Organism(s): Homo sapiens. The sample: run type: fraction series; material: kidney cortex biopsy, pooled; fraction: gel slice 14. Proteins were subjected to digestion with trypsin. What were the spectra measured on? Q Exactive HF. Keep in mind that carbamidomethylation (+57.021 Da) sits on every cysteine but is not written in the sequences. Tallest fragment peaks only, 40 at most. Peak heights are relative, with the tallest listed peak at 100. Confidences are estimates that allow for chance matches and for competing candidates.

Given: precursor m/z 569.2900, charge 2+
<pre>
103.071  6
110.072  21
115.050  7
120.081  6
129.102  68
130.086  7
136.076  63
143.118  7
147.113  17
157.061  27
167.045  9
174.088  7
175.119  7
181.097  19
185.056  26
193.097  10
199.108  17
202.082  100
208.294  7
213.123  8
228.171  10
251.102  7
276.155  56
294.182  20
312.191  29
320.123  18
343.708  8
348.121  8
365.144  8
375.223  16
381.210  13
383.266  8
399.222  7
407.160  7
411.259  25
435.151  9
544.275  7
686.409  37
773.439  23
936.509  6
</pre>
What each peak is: 276.155 y(2), 375.223 y(3), 686.409 y(6), 343.708 y(6)++, 773.439 y(7), 936.509 y(8), 202.082 b(2), 365.144 b(3), 185.056 b(2)-NH3, 348.121 b(3)-NH3, 435.151 b(4)-NH3, 174.088 a(2), 181.097 internal-PT-H2O, 199.108 internal-PT, 228.171 internal-VK, 251.102 internal-YS, 294.182 internal-PTI-H2O, 312.191 internal-PTI, 399.222 internal-SPTI, 411.259 internal-PTIV, 136.076 immonium Y
Putative IDs:
1. SNYSPTIVKE, 90%
Theoretical neutral mass: 1136.5714 Da | Share of listed intensity explained: 66% | Cleavages seen: 5 of 9 | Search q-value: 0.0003 | Protein: Beta-ureidopropionase (UPB1, Q9UBR1) | Precursor neutral mass: 1136.565 Da